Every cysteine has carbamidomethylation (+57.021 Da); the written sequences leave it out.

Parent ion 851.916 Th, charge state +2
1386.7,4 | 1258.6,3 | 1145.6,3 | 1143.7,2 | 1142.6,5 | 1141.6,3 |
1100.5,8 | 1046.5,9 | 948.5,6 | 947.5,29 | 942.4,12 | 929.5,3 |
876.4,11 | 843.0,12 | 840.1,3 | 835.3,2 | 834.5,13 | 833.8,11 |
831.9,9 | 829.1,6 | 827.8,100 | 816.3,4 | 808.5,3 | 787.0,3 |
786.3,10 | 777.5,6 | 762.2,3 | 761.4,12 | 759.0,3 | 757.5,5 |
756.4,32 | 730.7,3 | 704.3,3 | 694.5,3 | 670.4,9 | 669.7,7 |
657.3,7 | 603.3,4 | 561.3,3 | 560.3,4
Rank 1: DAENKVVAN(+0.98)GTGTQGQL, probability 99%
Formula: C69H115N21O29 | Theoretical neutral mass: 1701.8170 Da | Bond coverage: 12 of 16 | From protein: Beta-glucuronidase (GUSB, P08236) | Position in protein: 264-280 | Species: Homo sapiens | Observed mass: 1701.817 Da | Order not shown by the fragments: D1-A2, N4-K5, G12-T13, G15-Q16
Explained peaks:
- 603.3: y6
- 657.3: b6
- 694.5: y14++
- 704.3: y7
- 756.4: b7
- 757.5: b7 iso1
- 759.0: y15++
- 761.4: y8
- 762.2: y8 iso1
- 786.3: b16++
- 843.0: prec-H2O++
- 876.4: y9
- 929.5: y10-H2O
- 942.4: b9
- 947.5: y10
- 948.5: y10 iso1
- 1046.5: y11
- 1100.5: b11
- 1145.6: y12
- 1258.6: b13
- 1386.7: b14

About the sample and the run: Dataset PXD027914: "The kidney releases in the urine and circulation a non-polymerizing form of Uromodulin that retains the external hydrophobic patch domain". The sample material stems from Homo sapiens. Sample details: method: Orbitrap Fusion Lumos, chymotrypsin digest, CID. Digestion of the proteins employed chymotrypsin. Fragmentation was done with CID. Fragments were measured at unit resolution, so match them within 0.5 m/z.